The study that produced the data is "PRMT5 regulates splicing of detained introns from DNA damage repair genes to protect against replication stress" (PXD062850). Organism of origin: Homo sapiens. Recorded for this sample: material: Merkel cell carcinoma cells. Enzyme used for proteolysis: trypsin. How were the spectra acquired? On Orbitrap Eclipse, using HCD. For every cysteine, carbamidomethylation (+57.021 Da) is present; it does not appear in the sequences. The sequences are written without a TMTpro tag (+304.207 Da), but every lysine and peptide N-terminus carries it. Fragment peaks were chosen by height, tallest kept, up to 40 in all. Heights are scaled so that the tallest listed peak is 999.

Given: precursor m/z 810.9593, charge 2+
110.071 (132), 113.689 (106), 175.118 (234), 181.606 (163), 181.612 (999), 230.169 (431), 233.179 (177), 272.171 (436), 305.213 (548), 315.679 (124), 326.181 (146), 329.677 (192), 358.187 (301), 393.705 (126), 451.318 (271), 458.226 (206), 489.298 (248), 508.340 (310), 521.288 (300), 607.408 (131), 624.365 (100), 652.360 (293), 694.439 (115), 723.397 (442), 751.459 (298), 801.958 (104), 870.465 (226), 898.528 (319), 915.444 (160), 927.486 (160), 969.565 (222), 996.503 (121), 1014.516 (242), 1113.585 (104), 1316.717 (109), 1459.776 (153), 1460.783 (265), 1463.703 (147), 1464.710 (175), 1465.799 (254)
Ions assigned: y1 451.318 | y2 508.340 | y3 607.408 | y4 694.439 | y5 751.459 | y6 898.528 | y7 969.565 | b2 489.298 | b3 652.360 | b4 723.397 | b5 870.465 | b6 927.486 | b7 1014.516 | b8 1113.585 | b7-H2O 996.503 | a3 624.365 | precursor-H2O++ 801.958 | whole tag 305.213
Putative IDs:
- PSYAFGSVGK - 0.90
Elemental formula: C63[13C]14H119N13[15N]4O20
Bond coverage: 8 of 9
Protein: Peptidyl-prolyl cis-trans isomerase FKBP4 (FKBP4, Q02790)
Taxon: Homo sapiens
Measured neutral mass: 1619.904 Da
Residues the ladder does not order: P1-S2